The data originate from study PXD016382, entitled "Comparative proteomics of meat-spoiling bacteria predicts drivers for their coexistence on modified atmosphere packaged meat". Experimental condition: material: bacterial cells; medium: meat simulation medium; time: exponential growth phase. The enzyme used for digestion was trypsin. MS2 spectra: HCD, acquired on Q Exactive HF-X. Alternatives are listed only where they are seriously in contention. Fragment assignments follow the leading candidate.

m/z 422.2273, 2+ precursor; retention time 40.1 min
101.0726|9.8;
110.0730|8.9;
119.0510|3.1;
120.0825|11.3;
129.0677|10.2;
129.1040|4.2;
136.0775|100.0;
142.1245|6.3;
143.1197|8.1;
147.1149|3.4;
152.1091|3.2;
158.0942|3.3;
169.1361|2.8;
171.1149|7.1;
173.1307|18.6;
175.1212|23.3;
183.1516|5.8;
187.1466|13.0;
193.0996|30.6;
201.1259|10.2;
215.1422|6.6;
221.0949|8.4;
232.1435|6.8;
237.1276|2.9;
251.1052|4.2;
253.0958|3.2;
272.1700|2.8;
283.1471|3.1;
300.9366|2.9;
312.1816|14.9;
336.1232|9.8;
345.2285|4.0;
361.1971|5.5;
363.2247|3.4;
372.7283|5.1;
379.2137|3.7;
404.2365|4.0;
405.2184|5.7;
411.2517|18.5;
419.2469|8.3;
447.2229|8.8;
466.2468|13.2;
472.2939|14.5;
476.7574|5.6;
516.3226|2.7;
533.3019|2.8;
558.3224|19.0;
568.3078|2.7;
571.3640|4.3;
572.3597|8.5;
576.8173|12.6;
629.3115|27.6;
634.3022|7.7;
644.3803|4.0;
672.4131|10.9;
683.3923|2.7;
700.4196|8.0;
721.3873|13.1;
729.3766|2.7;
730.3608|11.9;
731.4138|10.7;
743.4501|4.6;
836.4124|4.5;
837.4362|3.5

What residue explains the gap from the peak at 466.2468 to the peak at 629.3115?
The gap equals 163.0647 and corresponds to tyrosine (Y), which has a residue mass of 163.0633.

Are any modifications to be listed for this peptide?
No modifications to list.

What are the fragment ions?
136.0775 immonium Y | 629.3115 y5 | 175.1212 y1 | 466.2468 y4 | 187.1466 a2 | 730.3608 y6 | 120.0825 immonium F | 232.1435 y2 | 215.1422 b2 | 379.2137 y3 | 158.0942 y1-NH3

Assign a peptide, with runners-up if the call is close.
LTYSFGR (high)